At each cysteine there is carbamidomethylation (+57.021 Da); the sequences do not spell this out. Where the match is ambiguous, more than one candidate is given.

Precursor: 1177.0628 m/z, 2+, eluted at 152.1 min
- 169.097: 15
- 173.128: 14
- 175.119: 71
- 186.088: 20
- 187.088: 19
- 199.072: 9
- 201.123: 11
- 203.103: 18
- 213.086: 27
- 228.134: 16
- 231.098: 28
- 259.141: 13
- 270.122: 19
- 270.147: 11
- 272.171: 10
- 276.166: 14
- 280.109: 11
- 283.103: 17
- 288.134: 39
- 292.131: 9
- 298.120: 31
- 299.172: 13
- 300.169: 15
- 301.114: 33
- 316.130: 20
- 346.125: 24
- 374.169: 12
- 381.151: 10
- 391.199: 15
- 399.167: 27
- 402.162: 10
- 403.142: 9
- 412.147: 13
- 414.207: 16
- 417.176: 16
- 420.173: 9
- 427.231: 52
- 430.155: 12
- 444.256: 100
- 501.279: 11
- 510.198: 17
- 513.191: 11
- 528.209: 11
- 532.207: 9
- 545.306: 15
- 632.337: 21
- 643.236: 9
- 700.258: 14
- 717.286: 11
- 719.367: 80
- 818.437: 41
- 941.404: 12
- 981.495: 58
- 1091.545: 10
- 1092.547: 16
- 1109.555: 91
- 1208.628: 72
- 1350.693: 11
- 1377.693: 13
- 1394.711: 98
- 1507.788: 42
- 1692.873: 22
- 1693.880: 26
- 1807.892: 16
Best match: EWTEDGQLWVQYVSSTPATR [99%]
Formula: C105H153N27O35
Precursor error: +3.7 ppm
Share of listed intensity explained: 83%
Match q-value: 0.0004
Measured neutral mass: 2352.111 Da
Order taken from the database: E1-W2, G6-Q7, P17-A18
Matched peaks: 169.097 -> int PA, 175.119 -> y1, 186.088 -> int GQ, 203.103 -> int TE-CO, 213.086 -> int TE-H2O, 228.134 -> int VQ, 231.098 -> int TE, 259.141 -> y2-NH3, 270.147 -> int TPA, 276.166 -> y2, 288.134 -> a2, 292.131 -> int QY, 298.120 -> b2-H2O, 299.172 -> int GQL, 300.169 -> int LW, 301.114 -> int DGQ, 316.130 -> b2, 346.125 -> int TED, 391.199 -> int VQY, 399.167 -> b3-H2O, 417.176 -> b3, 427.231 -> y4-NH3, 430.155 -> int EDGQ, 444.256 -> y4, 528.209 -> b4-H2O, 532.207 -> int WTED, 545.306 -> y5, 632.337 -> y6, 643.236 -> b5-H2O, 700.258 -> b6-H2O, 719.367 -> y7, 818.437 -> y8, 941.404 -> b8-H2O, 981.495 -> y9, 1091.545 -> y10-H2O, 1109.555 -> y10, 1208.628 -> y11, 1377.693 -> y12-NH3, 1394.711 -> y12, 1507.788 -> y13, 1692.873 -> y15, 1693.880 -> y15 M+1, 1807.892 -> y16

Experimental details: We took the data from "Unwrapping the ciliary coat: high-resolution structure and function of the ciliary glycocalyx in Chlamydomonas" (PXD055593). The sample originates from Chlamydomonas reinhardtii. Sample conditions: strain: M32; genotype: wild type; material: isolated cilia. Digestion: trypsin. Precursors were fragmented using HCD; instrument: Q Exactive HF.